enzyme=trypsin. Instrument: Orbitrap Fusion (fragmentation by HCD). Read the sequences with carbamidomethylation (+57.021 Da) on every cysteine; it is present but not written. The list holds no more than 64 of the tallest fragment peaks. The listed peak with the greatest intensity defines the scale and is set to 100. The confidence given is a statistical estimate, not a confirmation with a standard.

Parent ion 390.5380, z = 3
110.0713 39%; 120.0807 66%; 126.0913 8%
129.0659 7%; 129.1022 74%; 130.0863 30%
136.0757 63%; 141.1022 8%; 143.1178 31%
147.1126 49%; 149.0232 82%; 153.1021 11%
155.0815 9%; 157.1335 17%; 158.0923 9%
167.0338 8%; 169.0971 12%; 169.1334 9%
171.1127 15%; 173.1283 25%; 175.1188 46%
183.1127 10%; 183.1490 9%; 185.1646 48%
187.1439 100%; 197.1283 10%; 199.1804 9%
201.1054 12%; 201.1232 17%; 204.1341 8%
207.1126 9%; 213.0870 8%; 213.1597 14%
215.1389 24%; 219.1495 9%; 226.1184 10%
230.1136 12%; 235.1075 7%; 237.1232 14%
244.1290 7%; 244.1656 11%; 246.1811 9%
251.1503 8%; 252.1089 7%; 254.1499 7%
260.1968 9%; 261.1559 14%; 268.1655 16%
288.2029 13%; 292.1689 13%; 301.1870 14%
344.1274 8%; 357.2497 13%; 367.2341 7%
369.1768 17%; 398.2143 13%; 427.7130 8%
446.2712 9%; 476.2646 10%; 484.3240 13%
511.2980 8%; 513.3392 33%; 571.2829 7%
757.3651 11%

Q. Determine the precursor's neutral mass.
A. 1168.592 Da, found by subtracting 1.00728 from the m/z and multiplying the difference by 3.

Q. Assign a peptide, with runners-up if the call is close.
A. TLTPMDIHNK
Conf.: high, 99%

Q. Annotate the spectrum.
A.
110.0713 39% imm H; 120.0807 66% ?; 126.0913 8% ?
129.0659 7% ?; 129.1022 74% y1-H2O+; 130.0863 30% y1-NH3+
136.0757 63% ?; 141.1022 8% ?; 143.1178 31% ?
147.1126 49% y1+; 149.0232 82% ?; 153.1021 11% ?
155.0815 9% ?; 157.1335 17% ?; 158.0923 9% ?
167.0338 8% ?; 169.0971 12% ?; 169.1334 9% ?
171.1127 15% ?; 173.1283 25% ?; 175.1188 46% ?
183.1127 10% ?; 183.1490 9% ?; 185.1646 48% ?
187.1439 100% a2+; 197.1283 10% b2-H2O+; 199.1804 9% ?
201.1054 12% ?; 201.1232 17% ?; 204.1341 8% ?
207.1126 9% ?; 213.0870 8% ?; 213.1597 14% ?
215.1389 24% b2+; 219.1495 9% ?; 226.1184 10% ?
230.1136 12% ?; 235.1075 7% ?; 237.1232 14% ?
244.1290 7% y2-NH3+; 244.1656 11% ?; 246.1811 9% ?
251.1503 8% ?; 252.1089 7% ?; 254.1499 7% ?
260.1968 9% ?; 261.1559 14% y2+; 268.1655 16% ?
288.2029 13% ?; 292.1689 13% ?; 301.1870 14% ?
344.1274 8% PMD internal; 357.2497 13% ?; 367.2341 7% ?
369.1768 17% ?; 398.2143 13% y3+; 427.7130 8% y7++
446.2712 9% ?; 476.2646 10% ?; 484.3240 13% ?
511.2980 8% y4+; 513.3392 33% ?; 571.2829 7% ?
757.3651 11% y6+